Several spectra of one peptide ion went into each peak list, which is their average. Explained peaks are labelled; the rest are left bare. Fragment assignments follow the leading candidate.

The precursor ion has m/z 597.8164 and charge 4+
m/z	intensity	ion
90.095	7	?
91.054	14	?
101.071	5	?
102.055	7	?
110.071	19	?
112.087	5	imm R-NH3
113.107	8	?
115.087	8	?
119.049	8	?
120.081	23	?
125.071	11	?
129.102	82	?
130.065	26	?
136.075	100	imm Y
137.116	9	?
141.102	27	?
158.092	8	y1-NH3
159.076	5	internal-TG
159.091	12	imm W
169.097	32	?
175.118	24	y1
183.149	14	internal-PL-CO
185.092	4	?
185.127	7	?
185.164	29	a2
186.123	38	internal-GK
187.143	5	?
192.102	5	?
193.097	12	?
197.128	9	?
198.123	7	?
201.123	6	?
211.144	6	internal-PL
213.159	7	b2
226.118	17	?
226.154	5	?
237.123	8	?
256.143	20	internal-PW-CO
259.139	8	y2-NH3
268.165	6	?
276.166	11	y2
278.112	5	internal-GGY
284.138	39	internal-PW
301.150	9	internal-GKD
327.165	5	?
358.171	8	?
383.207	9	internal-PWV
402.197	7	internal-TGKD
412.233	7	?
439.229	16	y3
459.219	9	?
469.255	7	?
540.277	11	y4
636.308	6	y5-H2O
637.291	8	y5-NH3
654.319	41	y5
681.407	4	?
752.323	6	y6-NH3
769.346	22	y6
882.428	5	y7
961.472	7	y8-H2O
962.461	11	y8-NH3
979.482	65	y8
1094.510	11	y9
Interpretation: LVK(+8.01)PWVGGYTGKDPLDNTYTR
ID confidence: 99%
Modified residues: a heavy SILAC label on K3
Theoretical neutral mass: 2387.2365 Da
Bond coverage: 10 of 20
Protein's organism: Escherichia coli

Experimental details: The analysed material came from Escherichia coli. Method used for fragmentation: HCD.